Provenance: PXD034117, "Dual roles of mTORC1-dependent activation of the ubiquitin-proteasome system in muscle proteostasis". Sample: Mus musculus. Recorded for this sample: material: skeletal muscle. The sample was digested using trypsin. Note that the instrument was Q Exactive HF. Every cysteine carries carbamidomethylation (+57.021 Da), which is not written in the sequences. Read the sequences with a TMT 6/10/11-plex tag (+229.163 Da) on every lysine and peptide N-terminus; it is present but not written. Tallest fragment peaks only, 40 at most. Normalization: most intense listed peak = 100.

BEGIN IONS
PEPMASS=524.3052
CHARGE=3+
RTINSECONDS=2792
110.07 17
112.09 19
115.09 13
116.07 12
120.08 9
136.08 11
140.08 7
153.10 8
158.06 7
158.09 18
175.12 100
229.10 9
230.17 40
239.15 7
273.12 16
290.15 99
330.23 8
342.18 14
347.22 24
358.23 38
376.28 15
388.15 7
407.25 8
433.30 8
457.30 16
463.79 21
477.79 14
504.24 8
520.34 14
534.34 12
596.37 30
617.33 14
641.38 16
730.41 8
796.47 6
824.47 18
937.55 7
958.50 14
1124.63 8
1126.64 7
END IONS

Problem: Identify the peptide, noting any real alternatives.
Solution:
#1 QVRPMLLVDDR - very high

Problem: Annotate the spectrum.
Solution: 112.09 imm R-NH3 | 158.09 y1-NH3+ | 175.12 y1+ | 229.10 internal PM | 230.17 cleaved tag | 273.12 y2-NH3+ | 290.15 y2+ | 330.23 a1+ | 342.18 internal PML | 347.22 b4-NH3++ | 358.23 b1+ | 388.15 y3-NH3+ | 457.30 b2+ | 477.79 b6++ | 504.24 y4+ | 534.34 b7++ | 596.37 b3-NH3+ | 617.33 y5+ | 641.38 b9++ | 730.41 y6+ | 824.47 b5-NH3+ | 937.55 b6-NH3+ | 958.50 y8+

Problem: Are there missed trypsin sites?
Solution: Zero missed sites.

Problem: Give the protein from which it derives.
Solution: Haloacid dehalogenase-like hydrolase domain-containing protein 2 (Hdhd2, Q3UGR5), residues 87 to 97.

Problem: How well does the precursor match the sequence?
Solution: Since the calculated m/z is 524.3027, the error works out to +4.7 ppm.

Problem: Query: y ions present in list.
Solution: y1, y2, y4, y5, y6 and y8.